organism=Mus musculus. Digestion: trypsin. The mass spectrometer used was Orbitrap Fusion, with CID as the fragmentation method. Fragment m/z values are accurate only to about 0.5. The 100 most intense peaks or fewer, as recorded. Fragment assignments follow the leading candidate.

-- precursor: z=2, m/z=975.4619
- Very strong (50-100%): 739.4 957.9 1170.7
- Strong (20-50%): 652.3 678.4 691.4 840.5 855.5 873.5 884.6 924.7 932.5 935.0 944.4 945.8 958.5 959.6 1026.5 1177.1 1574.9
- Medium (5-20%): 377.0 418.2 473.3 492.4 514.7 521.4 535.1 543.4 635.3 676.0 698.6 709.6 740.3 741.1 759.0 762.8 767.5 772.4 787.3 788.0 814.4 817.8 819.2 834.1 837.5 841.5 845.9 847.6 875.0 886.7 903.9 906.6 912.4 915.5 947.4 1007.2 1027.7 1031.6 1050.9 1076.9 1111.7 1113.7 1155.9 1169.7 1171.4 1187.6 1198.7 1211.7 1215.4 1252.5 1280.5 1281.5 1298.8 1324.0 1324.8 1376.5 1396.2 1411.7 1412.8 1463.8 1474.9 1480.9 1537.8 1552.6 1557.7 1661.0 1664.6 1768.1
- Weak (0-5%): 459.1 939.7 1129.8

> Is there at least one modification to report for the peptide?
Yes. On the peptide: oxidation on M1 and a heavy SILAC label on R17.

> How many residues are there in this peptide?
Its length is 17 residues.

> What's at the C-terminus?
That is arginine (R).

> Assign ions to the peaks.
y6 (739.4), y7 +T (840.5), y9 +GE (1026.5), y10 +S (1113.7), y11 +G (1170.7), y12 +Q (1298.8), y13 +L (1411.7), y14 +Y (1574.9), y14 2+ (788.0), b5 (652.3), b7 +QG (837.5), b8 +S (924.7), b11 +GET (1211.7), b14 +PQT (1537.8), b4-H2O (521.4), y6 isotope (740.3), y7 isotope (841.5), y9 isotope (1027.7)

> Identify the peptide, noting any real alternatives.
M(ox)LDYLQGSGETPQTDIR(+10)
Estimated confidence: 99%

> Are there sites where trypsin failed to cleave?
None present.

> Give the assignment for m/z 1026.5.
m/z 1026.5 represents y9, namely the last 9 residues (GETPQTDIR), charge 1+.

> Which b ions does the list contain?
b5, b7, b8, b11 and b14.